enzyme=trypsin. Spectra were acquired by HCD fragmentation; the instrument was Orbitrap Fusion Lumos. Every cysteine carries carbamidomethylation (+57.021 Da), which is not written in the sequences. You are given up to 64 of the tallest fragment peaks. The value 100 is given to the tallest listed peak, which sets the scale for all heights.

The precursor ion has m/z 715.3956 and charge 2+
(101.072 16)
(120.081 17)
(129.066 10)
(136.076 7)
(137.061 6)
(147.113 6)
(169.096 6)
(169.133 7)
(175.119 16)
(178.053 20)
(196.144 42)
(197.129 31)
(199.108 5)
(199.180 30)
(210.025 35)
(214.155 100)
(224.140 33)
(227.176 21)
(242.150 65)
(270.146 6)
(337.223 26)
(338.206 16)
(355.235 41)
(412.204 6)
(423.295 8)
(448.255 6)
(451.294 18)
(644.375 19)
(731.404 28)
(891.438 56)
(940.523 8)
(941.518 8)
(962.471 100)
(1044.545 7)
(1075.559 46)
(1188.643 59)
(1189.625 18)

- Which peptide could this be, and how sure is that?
  QILIACSPVSSVR (secure)

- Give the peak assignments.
  101.072: a1, 169.133: internal-PV-CO, 175.119: y1, 197.129: internal-PV, 199.180: internal-IL-CO, 214.155: a2, 224.140: b2-H2O, 227.176: internal-IL, 242.150: b2, 337.223: b3-H2O, 338.206: b3-NH3, 355.235: b3, 448.255: y4, 451.294: b4-NH3, 644.375: y6, 731.404: y7, 891.438: y8, 962.471: y9, 1075.559: y10, 1188.643: y11

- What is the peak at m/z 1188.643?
  m/z 1188.643 is due to y11, that is, the last 11 residues (LIACSPVSSVR), charge 1+.

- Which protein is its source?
  Deoxynucleotidyltransferase terminal-interacting protein 2 (DNTTIP2, Q5QJE6), residues 111 to 123.

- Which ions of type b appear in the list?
  b2 and b3.